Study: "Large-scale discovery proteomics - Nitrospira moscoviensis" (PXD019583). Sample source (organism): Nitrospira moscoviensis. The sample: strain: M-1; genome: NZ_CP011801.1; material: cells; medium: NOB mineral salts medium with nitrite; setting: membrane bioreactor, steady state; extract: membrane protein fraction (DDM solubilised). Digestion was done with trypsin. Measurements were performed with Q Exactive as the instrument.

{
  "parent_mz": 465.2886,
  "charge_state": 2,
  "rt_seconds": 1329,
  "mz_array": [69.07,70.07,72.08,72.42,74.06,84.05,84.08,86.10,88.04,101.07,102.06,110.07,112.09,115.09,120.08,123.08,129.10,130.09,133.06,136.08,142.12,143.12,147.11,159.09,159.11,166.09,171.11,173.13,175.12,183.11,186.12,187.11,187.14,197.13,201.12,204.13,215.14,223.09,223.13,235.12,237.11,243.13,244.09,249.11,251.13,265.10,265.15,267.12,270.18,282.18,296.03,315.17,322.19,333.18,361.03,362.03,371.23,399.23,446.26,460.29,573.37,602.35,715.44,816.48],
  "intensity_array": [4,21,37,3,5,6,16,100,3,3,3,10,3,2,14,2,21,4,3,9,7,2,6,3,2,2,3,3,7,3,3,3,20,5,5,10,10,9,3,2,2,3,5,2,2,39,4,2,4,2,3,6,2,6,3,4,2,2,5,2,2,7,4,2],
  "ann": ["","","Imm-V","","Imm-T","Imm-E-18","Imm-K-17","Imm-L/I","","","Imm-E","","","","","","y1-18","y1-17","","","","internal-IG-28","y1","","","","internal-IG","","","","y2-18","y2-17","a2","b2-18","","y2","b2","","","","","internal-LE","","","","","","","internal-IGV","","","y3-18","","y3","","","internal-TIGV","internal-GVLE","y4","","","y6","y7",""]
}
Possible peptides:
* ITIGVLEGK: 99%
Calculated mass: 928.5593 Da; Precursor mass error: +3.6 ppm; Intensity explained: 59%; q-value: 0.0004; Protein match: Multifunctional fusion protein (rplJL, A0A0K2G9H7); Precursor neutral mass: 928.563 Da; Order not fixed by the main ion series: I1-T2, G4-V5